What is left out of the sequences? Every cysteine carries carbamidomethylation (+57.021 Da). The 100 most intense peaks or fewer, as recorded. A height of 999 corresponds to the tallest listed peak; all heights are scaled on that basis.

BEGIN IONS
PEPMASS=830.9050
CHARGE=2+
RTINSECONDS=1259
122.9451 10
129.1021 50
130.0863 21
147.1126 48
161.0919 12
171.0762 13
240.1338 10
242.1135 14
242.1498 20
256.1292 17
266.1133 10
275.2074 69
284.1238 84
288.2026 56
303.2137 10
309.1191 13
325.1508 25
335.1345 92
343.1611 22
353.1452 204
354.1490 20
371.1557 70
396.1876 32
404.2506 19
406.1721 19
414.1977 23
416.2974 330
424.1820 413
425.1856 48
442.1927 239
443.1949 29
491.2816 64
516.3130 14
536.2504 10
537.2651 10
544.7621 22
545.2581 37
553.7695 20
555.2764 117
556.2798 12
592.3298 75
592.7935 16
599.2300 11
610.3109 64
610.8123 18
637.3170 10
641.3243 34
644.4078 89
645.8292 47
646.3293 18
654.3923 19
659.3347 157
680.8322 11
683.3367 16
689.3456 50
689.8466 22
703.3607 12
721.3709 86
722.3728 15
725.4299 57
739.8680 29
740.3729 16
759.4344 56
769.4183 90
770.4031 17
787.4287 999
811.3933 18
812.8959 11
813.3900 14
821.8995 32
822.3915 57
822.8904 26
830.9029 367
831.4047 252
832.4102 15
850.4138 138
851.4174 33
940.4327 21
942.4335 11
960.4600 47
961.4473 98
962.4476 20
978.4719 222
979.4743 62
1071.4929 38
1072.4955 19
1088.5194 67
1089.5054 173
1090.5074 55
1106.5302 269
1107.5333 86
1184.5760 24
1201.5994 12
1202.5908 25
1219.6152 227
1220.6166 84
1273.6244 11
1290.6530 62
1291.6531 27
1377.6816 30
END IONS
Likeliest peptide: [-17.0265]-QATSALQQEETSEKK
Reliability: 99%
Modifications: cyclisation to pyroglutamate on the N-terminus
Molecular formula: C68H113N19O29
Theoretical neutral mass: 1659.7952 Da
Precursor error: +0.2 ppm
Bonds covered: 13 of 14
Source protein: Myomesin-1 (MYOM1, P52179)
Residues: 225-239
Organism: Homo sapiens
Neutral mass: 1659.795 Da
Residues the ladder does not order: Q1-A2
Interpreted peaks: 129.10: y1-H2O | 130.09: y1-NH3 | 147.11: y1 | 242.15: int LQ | 256.13: a3 | 266.11: b3-H2O | 275.21: y2 | 284.12: b3 | 343.16: a4 | 353.15: b4-H2O | 354.15: b4-H2O isotope | 371.16: b4 | 404.25: y3 | 414.20: a5 | 424.18: b5-H2O | 425.19: b5-H2O isotope | 442.19: b5 | 443.19: b5 isotope | 491.28: y4 | 537.27: b6-H2O | 544.76: y9-H2O 2+ | 545.26: y9-NH3 2+ | 553.77: y9 2+ | 555.28: b6 | 556.28: b6 isotope | 592.33: y5 | 610.31: y10 2+ | 610.81: y10 2+ isotope | 637.32: y11-NH3 2+ | 645.83: y11 2+ | 646.33: y11 2+ isotope | 680.83: y12-NH3 2+ | 683.34: b7 | 689.35: y12 2+ | 689.85: y12 2+ isotope | 703.36: y6-H2O | 721.37: y6 | 722.37: y6 isotope | 739.87: y13 2+ | 740.37: y13 2+ isotope | 811.39: b8 | 821.90: parent-H2O 2+ | 822.39: parent-NH3 2+ | 822.89: parent-NH3 2+ isotope | 830.90: parent 2+ | 831.40: parent 2+ isotope | 850.41: y7 | 851.42: y7 isotope | 940.43: b9 | 960.46: y8-H2O | 961.45: y8-NH3 | 962.45: y8-NH3 isotope | 978.47: y8 | 979.47: y8 isotope | 1088.52: y9-H2O | 1089.51: y9-NH3 | 1090.51: y9-NH3 isotope | 1106.53: y9 | 1107.53: y9 isotope | 1201.60: y10-H2O | 1202.59: y10-NH3 | 1219.62: y10 | 1220.62: y10 isotope | 1273.62: y11-NH3 | 1290.65: y11 | 1291.65: y11 isotope | 1377.68: y12

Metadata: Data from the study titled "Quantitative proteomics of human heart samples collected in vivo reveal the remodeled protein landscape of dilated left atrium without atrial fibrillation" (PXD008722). Sample species: Homo sapiens. Sample details: material: right atrium biopsy; clinical group: mitral valve regurgitation; fraction: 6. Proteolytic enzyme: trypsin. Data were collected with HCD fragmentation on Q Exactive.